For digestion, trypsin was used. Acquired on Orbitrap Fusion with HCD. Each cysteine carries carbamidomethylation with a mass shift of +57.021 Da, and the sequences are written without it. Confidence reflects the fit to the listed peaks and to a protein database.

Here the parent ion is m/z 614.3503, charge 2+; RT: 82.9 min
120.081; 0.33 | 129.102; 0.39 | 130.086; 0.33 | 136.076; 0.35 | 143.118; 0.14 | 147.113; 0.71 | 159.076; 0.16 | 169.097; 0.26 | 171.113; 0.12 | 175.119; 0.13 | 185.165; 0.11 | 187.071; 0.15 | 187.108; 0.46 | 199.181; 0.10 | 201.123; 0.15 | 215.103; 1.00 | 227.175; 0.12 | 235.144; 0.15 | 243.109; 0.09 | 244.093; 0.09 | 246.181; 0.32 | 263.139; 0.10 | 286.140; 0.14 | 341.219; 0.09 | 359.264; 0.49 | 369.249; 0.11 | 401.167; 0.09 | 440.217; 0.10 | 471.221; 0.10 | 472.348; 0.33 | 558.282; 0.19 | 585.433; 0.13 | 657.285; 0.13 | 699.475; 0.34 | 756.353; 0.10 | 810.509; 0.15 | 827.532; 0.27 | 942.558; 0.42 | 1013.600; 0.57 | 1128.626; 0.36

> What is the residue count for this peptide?
It contains 11 residues.

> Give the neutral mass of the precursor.
A neutral mass of 1226.686 Da follows from (m/z − 1.00728) × 2.

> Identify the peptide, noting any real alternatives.
VDADQNIILVK 99%

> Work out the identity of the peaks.
y1-H2O = 129.10, y1-NH3 = 130.09, y1 = 147.11, int. DA-CO = 159.08, int. DA = 187.07, a2 = 187.11, int. II-CO = 199.18, b2 = 215.10, int. II = 227.18, int. QN = 243.11, int. DQ = 244.09, y2 = 246.18, b3 = 286.14, int. NII = 341.22, y3 = 359.26, b4 = 401.17, int. DQNI = 471.22, y4 = 472.35, y5 = 585.43, y6 = 699.48, b7 = 756.35, y7-NH3 = 810.51, y7 = 827.53, y8 = 942.56, y9 = 1013.60, y10 = 1128.63

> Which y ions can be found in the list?
y1, y2, y3, y4, y5, y6, y7, y8, y9 and y10.

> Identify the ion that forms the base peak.
Peak m/z 215.103 -> b2: the first 2 residues (VD), charge 1+.

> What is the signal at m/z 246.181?
The ion at m/z 246.181 is y2, corresponding to the last 2 residues (VK), charge 1+.

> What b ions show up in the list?
b2, b3, b4 and b7.